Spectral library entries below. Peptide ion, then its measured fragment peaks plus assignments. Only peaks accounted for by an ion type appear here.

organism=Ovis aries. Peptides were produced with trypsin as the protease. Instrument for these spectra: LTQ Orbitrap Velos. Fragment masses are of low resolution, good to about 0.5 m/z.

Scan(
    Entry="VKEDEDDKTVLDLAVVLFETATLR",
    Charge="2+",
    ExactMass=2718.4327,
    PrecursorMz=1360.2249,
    peakList={472.29: (7, "b4"), 561.41: (11, "y5"), 562.42: (6, "y5 iso1"), 690.53: (13, "y6"), 716.42: (11, "b6"), 831.52: (32, "b7"), 832.42: (5, "b7 iso1"), 837.58: (30, "y7"), 941.59: (5, "b8-H2O"), 950.67: (73, "y8"), 951.71: (20, "y8 iso1"), 959.60: (27, "b8"), 960.51: (6, "b8 iso1"), 1042.57: (7, "b9-H2O"), 1049.70: (53, "y9"), 1050.68: (17, "y9 iso1"), 1124.81: (8, "y20²⁺"), 1141.63: (15, "b10-H2O"), 1148.82: (29, "y10"), 1149.89: (10, "y10 iso1"), 1159.79: (24, "b10"), 1160.72: (12, "b10 iso1"), 1219.82: (68, "y11"), 1220.83: (18, "y11 iso1"), 1246.72: (8, "y22²⁺"), 1254.78: (8, "b11-H2O"), 1255.66: (9, "b11-NH3"), 1272.77: (21, "b11"), 1273.85: (12, "b11 iso1"), 1332.98: (82, "y12"), 1333.91: (47, "y12 iso1"), 1369.83: (7, "b12-H2O"), 1387.99: (41, "b12"), 1388.90: (16, "b12 iso1"), 1447.89: (50, "y13"), 1449.05: (29, "y13 iso1"), 1500.96: (20, "b13"), 1501.98: (7, "b13 iso1"), 1561.13: (100, "y14"), 1562.14: (27, "y14 iso1"), 1572.06: (18, "b14"), 1572.90: (10, "b14 iso1"), 1660.11: (36, "y15"), 1661.18: (27, "y15 iso1"), 1671.01: (28, "b15"), 1671.94: (14, "b15 iso1"), 1743.10: (10, "y16-H2O"), 1752.12: (10, "b16-H2O"), 1761.16: (63, "y16"), 1762.17: (37, "y16 iso1"), 1770.10: (30, "b16"), 1771.18: (17, "b16 iso1"), 1883.26: (16, "b17"), 1884.11: (5, "b17 iso1"), 1889.34: (29, "y17"), 1890.33: (22, "y17 iso1")}
)
Conf.: near certain

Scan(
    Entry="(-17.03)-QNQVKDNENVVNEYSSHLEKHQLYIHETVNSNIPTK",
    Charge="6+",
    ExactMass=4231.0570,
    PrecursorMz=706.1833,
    peakList={209.05: (7, "b2-NH3"), 226.07: (26, "b2"), 337.18: (22, "b3-NH3"), 345.31: (24, "y3"), 354.17: (86, "b3"), 355.20: (11, "b3 iso1"), 425.23: (43, "a4"), 453.24: (48, "b4"), 454.23: (15, "b4 iso1"), 470.52: (14, "b8²⁺"), 527.29: (15, "b9²⁺"), 576.99: (100, "b10²⁺"), 659.34: (18, "y6"), 773.52: (26, "y7"), 793.47: (8, "b7-NH3"), 810.33: (20, "b7"), 922.44: (9, "b8-NH3"), 939.58: (16, "b8"), 973.71: (8, "y9"), 1053.64: (47, "b9"), 1054.62: (40, "b9 iso1"), 1152.67: (28, "b10"), 1153.63: (16, "b10 iso1")}
)
Conf.: near certain

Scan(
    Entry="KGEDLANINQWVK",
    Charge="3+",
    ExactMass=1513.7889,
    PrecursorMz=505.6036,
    peakList={147.12: (11, "y1"), 159.11: (5, "immonium W"), 246.27: (7, "y2"), 337.94: (11, "y5²⁺"), 394.37: (8, "y6²⁺"), 432.41: (15, "y3"), 451.30: (10, "y7²⁺"), 469.52: (14, "b9-H2O²⁺"), 543.33: (26, "b5 or y9²⁺"), 560.45: (31, "y4"), 614.38: (39, "b6"), 635.44: (15, "b11²⁺"), 674.46: (100, "y5"), 675.51: (8, "y5 iso1"), 684.81: (33, "b12²⁺"), 728.53: (88, "b7"), 729.50: (25, "b7 iso1"), 787.60: (24, "y6"), 841.63: (10, "b8"), 901.57: (8, "y7")}
)
Conf.: near certain

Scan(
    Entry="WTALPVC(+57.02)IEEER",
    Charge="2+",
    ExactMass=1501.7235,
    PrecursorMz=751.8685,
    peakList={270.11: (11, "b2-H2O"), 341.11: (29, "b3-H2O"), 359.18: (12, "b3"), 444.28: (11, "a4"), 472.25: (12, "b4"), 562.23: (6, "y4"), 675.56: (4, "y5"), 835.42: (9, "y6"), 1031.60: (100, "y8"), 1144.75: (8, "y9"), 1215.78: (7, "y10")}
)
Conf.: near certain

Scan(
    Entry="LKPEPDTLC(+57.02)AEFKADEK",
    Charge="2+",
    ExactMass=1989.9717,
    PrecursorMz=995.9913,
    peakList={391.23: (3, "y3"), 444.34: (3, "y4-H2O"), 462.24: (12, "y4"), 463.15: (2, "y4 iso1"), 468.38: (4, "b4"), 590.45: (6, "y5"), 680.44: (3, "b6"), 719.49: (3, "y6-H2O"), 737.54: (14, "y6"), 738.49: (6, "y6 iso1"), 762.73: (48, "y13²⁺"), 848.50: (2, "y7-H2O"), 866.64: (20, "y7"), 867.58: (4, "y7 iso1"), 875.69: (100, "y15²⁺"), 937.60: (10, "y8"), 938.58: (2, "y8 iso1"), 1036.64: (2, "b9-H2O"), 1097.58: (12, "y9"), 1098.67: (5, "y9 iso1"), 1125.80: (4, "b10"), 1210.79: (7, "y10"), 1211.75: (3, "y10 iso1"), 1254.84: (7, "b11"), 1255.70: (2, "b11 iso1"), 1294.82: (2, "y11-NH3"), 1311.78: (14, "y11"), 1312.86: (7, "y11 iso1"), 1401.94: (3, "b12"), 1505.89: (3, "y13-H2O"), 1523.92: (34, "y13"), 1524.80: (22, "y13 iso1"), 1529.94: (3, "b13"), 1653.00: (3, "y14"), 1716.05: (6, "b15"), 1717.04: (5, "b15 iso1"), 1749.98: (14, "y15"), 1750.94: (10, "y15 iso1")}
)
Conf.: near certain

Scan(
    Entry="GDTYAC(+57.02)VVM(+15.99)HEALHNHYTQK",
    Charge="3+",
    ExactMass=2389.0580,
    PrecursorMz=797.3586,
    peakList={274.15: (18, "b3"), 376.34: (16, "y3"), 419.22: (10, "b4-H2O"), 437.29: (7, "b4"), 490.28: (15, "b5-H2O"), 508.30: (18, "b5"), 521.01: (10, "y8²⁺"), 539.44: (24, "y4"), 628.72: (8, "y15³⁺"), 650.37: (7, "b6-H2O"), 676.42: (22, "y5"), 680.38: (7, "y11-H2O²⁺"), 689.61: (7, "y11²⁺"), 740.27: (47, "y18³⁺"), 812.80: (16, "y13²⁺"), 866.52: (10, "b8"), 926.62: (7, "b16²⁺"), 927.65: (27, "y7"), 928.59: (14, "y7 iso1"), 942.31: (54, "y15²⁺"), 977.79: (100, "y16²⁺"), 1059.32: (39, "y17²⁺"), 1111.79: (8, "y9")}
)
Conf.: near certain